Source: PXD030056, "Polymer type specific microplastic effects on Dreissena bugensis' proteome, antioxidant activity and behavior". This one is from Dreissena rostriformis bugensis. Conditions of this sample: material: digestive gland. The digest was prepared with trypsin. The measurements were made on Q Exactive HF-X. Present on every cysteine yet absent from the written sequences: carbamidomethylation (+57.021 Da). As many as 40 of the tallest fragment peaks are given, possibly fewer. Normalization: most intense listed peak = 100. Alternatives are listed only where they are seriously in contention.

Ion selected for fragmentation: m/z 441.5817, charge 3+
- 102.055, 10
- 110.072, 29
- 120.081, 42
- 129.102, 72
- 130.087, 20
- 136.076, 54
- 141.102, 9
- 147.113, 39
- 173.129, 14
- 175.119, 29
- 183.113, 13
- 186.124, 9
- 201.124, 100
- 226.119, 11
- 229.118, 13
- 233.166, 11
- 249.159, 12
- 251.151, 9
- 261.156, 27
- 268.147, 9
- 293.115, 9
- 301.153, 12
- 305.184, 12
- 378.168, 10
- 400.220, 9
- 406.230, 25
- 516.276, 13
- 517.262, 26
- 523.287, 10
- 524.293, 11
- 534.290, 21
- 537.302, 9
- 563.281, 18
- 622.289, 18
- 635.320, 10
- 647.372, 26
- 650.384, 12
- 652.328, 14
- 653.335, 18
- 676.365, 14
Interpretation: GKDVYIIQTGTK, 0.99
Chemical formula: C59H99N15O19; Monoisotopic mass: 1321.7242 Da; Mass error: -0.7 ppm; Share of listed intensity explained: 46%; Bond coverage: 9 of 11; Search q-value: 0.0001; Protein: Ribose-phosphate pyrophosphokinase N-terminal domain-containing protein (DPMN_034275, A0A9D4RJL4); Measured neutral mass: 1321.723 Da; Residues the ladder does not order: G1-K2, G10-T11
Marked peaks:
ion	m/z
y1	147.113
y3	305.184
y4	406.230
y5	534.290
y6	647.372
b2	186.124
b3	301.153
b4	400.220
b5	563.281
b6	676.365
y1-H2O	129.102
y1-NH3	130.087
y5-H2O	516.276
y5-NH3	517.262
int. DVY	378.168
Imm-Y	136.076